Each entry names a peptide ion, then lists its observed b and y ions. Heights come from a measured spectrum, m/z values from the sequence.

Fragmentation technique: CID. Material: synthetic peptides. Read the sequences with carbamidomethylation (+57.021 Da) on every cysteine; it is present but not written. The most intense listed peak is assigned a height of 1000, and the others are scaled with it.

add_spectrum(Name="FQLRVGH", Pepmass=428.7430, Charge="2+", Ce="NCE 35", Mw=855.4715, peaks=[(156.077, 450, "y1"), (213.098, 100, "y2"), (234.638, 10, "y4 2+"), (273.163, 20, "b4 2+"), (276.134, 350, "b2"), (291.180, 30, "y5 2+"), (312.167, 100, "y3"), (322.698, 20, "b5 2+"), (351.208, 190, "b6 2+"), (355.209, 190, "y6 2+"), (389.218, 60, "b3"), (468.268, 230, "y4"), (545.319, 120, "b4"), (581.352, 1000, "y5"), (644.388, 110, "b5"), (701.409, 370, "b6"), (709.410, 110, "y6")])

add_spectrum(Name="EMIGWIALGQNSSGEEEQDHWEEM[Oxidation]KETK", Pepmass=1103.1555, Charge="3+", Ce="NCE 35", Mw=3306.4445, peaks=[(617.275, 80, "b5"), (652.333, 30, "y5"), (730.359, 50, "b6"), (738.825, 10, "y11 2+"), (781.376, 20, "y6"), (801.396, 80, "b7"), (803.346, 30, "y12 2+"), (867.867, 10, "y13 2+"), (910.419, 30, "y7"), (914.480, 90, "b8"), (932.389, 10, "y14 2+"), (960.899, 70, "y15 2+"), (971.502, 20, "b9"), (1004.415, 30, "y16 2+"), (1047.932, 100, "y17 2+"), (1168.982, 30, "y19 2+"), (1197.493, 980, "y20 2+"), (1199.524, 120, "b21 2+"), (1213.603, 20, "b11"), (1233.557, 60, "y9"), (1254.035, 510, "y21 2+"), (1289.554, 1000, "y22 2+"), (1328.566, 10, "b23 2+"), (1346.096, 590, "y23 2+"), (1439.135, 30, "y24 2+"), (1467.646, 250, "y25 2+"), (1524.188, 30, "y26 2+"), (1530.653, 20, "b26 2+")])

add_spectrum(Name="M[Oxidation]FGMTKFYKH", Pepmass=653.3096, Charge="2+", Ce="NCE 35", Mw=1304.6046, peaks=[(284.172, 23, "y2"), (295.111, 58, "b2"), (352.133, 81, "b3"), (356.661, 23, "b6 2+"), (447.235, 47, "y3"), (483.173, 23, "b4"), (506.258, 70, "y8 2+"), (575.775, 58, "b9 2+"), (579.792, 23, "y9 2+"), (584.221, 198, "b5"), (594.303, 70, "y4"), (712.316, 47, "b6"), (722.398, 35, "y5"), (823.446, 151, "y6"), (859.384, 93, "b7"), (954.487, 35, "y7"), (1011.508, 128, "y8"), (1022.447, 209, "b8"), (1150.542, 1000, "b9"), (1158.576, 12, "y9")])

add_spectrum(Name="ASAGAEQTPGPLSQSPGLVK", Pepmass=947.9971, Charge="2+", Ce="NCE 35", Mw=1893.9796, peaks=[(487.215, 20, "b6"), (513.340, 90, "y5"), (590.340, 20, "y12 2+"), (600.372, 80, "y6"), (615.273, 40, "b7"), (716.321, 160, "b8"), (728.430, 20, "y7"), (769.415, 10, "y15 2+"), (815.462, 90, "y8"), (833.444, 20, "y17 2+"), (868.963, 60, "y18 2+"), (870.395, 20, "b10"), (1025.599, 50, "y10"), (1080.532, 40, "b12"), (1082.620, 60, "y11"), (1167.564, 10, "b13"), (1179.673, 1000, "y12"), (1280.721, 160, "y13"), (1295.623, 40, "b14"), (1382.655, 70, "b15"), (1408.779, 50, "y14"), (1537.822, 20, "y15"), (1649.813, 20, "b18"), (1748.881, 20, "b19")])

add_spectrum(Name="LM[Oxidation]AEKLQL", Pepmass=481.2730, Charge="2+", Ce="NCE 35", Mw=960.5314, peaks=[(260.160, 40, "y2"), (261.127, 190, "b2"), (332.164, 80, "b3"), (351.213, 50, "y6 2+"), (373.245, 30, "y3"), (415.726, 410, "b7 2+"), (424.731, 190, "y7 2+"), (461.206, 70, "b4"), (501.340, 40, "y4"), (589.301, 30, "b5"), (630.382, 100, "y5"), (701.419, 1000, "y6"), (702.385, 360, "b6"), (830.444, 170, "b7"), (848.455, 40, "y7")])

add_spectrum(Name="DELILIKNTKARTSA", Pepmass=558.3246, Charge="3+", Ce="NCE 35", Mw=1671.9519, peaks=[(217.622, 120, "y4 2+"), (245.077, 300, "b2"), (317.188, 10, "y6 2+"), (358.161, 290, "b3"), (367.711, 20, "y7 2+"), (424.733, 110, "y8 2+"), (434.236, 20, "y4"), (470.279, 10, "b8 2+"), (471.245, 130, "b4"), (488.780, 200, "y9 2+"), (505.273, 190, "y5"), (520.803, 190, "b9 2+"), (545.322, 200, "y10 2+"), (584.329, 70, "b5"), (601.864, 1000, "y11 2+"), (633.368, 40, "y6"), (658.406, 810, "y12 2+"), (697.413, 30, "b6"), (698.420, 40, "b12 2+"), (714.948, 510, "y13 2+"), (734.416, 30, "y7"), (792.459, 20, "b14 2+"), (848.458, 80, "y8"), (976.553, 20, "y9")])

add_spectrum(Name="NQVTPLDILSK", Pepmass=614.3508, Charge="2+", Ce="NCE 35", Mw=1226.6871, peaks=[(234.145, 30, "y2"), (243.109, 410, "b2"), (342.177, 390, "b3"), (347.229, 40, "y3"), (393.242, 10, "y7 2+"), (443.225, 250, "b4"), (460.313, 40, "y4"), (557.329, 30, "y10 2+"), (575.340, 30, "y5"), (768.389, 20, "b7"), (785.477, 730, "y7"), (881.473, 20, "b8"), (886.524, 1000, "y8"), (985.593, 900, "y9"), (994.557, 20, "b9")])

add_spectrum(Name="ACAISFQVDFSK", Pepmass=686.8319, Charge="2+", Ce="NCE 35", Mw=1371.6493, peaks=[(232.075, 100, "b2"), (234.145, 50, "y2"), (303.112, 320, "b3"), (381.213, 100, "y3"), (416.196, 210, "b4"), (496.240, 230, "y4"), (503.228, 70, "b5"), (571.298, 60, "y10 2+"), (595.309, 150, "y5"), (650.297, 90, "b6"), (651.313, 90, "y11 2+"), (723.367, 180, "y6"), (778.355, 70, "b7"), (870.436, 330, "y7"), (877.424, 130, "b8"), (957.468, 1000, "y8"), (992.451, 100, "b9"), (1070.552, 380, "y9"), (1139.519, 80, "b10"), (1141.589, 420, "y10"), (1226.551, 30, "b11")])

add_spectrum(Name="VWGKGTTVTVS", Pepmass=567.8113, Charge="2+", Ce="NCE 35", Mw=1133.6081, peaks=[(205.118, 50, "y2"), (264.650, 10, "b5 2+"), (286.155, 170, "b2"), (306.166, 100, "y3"), (315.174, 90, "b6 2+"), (343.176, 10, "b3"), (405.234, 30, "y4"), (415.232, 20, "b8 2+"), (425.237, 20, "y9 2+"), (465.756, 400, "b9 2+"), (471.271, 160, "b4"), (506.282, 1000, "y5"), (515.290, 1000, "b10 2+"), (518.277, 90, "y10 2+"), (528.293, 40, "b5"), (629.341, 120, "b6"), (664.351, 30, "y7"), (730.388, 80, "b7"), (792.446, 20, "y8"), (829.457, 310, "b8"), (849.468, 400, "y9"), (930.504, 320, "b9"), (1029.573, 30, "b10")])

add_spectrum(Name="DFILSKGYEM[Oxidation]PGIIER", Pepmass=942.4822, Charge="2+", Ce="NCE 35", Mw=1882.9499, peaks=[(304.162, 20, "y2"), (376.187, 190, "b3"), (417.246, 90, "y3"), (462.745, 40, "b8 2+"), (489.271, 60, "b4"), (530.330, 30, "y4"), (576.303, 90, "b5"), (587.351, 20, "y5"), (654.834, 90, "y11 2+"), (684.404, 460, "y6"), (698.350, 190, "y12 2+"), (704.398, 20, "b6"), (754.893, 190, "y13 2+"), (761.419, 90, "b7"), (811.435, 100, "y14 2+"), (831.439, 290, "y7"), (884.969, 390, "y15 2+"), (924.483, 300, "b8"), (960.482, 130, "y8"), (1053.525, 160, "b9"), (1123.545, 160, "y9"), (1180.567, 1000, "y10"), (1200.561, 90, "b10"), (1308.662, 170, "y11"), (1354.635, 10, "b12"), (1395.694, 240, "y12"), (1467.719, 70, "b13"), (1508.778, 60, "y13"), (1580.803, 30, "b14"), (1709.845, 60, "b15")])

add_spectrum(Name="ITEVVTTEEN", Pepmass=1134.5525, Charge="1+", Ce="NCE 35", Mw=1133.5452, peaks=[(391.146, 10, "y3"), (443.250, 80, "b4"), (492.194, 40, "y4"), (542.318, 160, "b5"), (593.241, 510, "y5"), (643.366, 210, "b6"), (692.310, 260, "y6"), (744.414, 80, "b7"), (791.378, 110, "y7"), (873.456, 750, "b8"), (920.421, 90, "y8"), (1002.499, 1000, "b9"), (1021.468, 30, "y9")])

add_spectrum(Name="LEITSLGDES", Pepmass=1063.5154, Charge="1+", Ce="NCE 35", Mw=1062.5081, peaks=[(350.119, 10, "y3"), (356.218, 10, "b3"), (407.141, 20, "y4"), (457.266, 20, "b4"), (520.225, 110, "y5"), (544.298, 100, "b5"), (607.257, 230, "y6"), (657.382, 290, "b6"), (708.305, 220, "y7"), (714.403, 100, "b7"), (821.389, 240, "y8"), (829.430, 350, "b8"), (958.473, 1000, "b9")])

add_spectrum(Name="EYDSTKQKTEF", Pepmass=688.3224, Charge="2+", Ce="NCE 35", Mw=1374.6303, peaks=[(293.113, 23, "b2"), (295.129, 45, "y2"), (326.669, 45, "y5 2+"), (362.661, 45, "b6 2+"), (408.140, 91, "b3"), (441.240, 68, "y7 2+"), (484.756, 364, "y8 2+"), (524.271, 273, "y4"), (541.262, 318, "b9 2+"), (542.269, 455, "y9 2+"), (596.220, 500, "b5"), (605.783, 1000, "b10 2+"), (623.801, 795, "y10 2+"), (652.330, 591, "y5"), (780.425, 114, "y6"), (852.373, 45, "b7"), (881.473, 68, "y7"), (968.505, 136, "y8"), (980.468, 227, "b8"), (1081.516, 91, "b9"), (1083.532, 159, "y9")])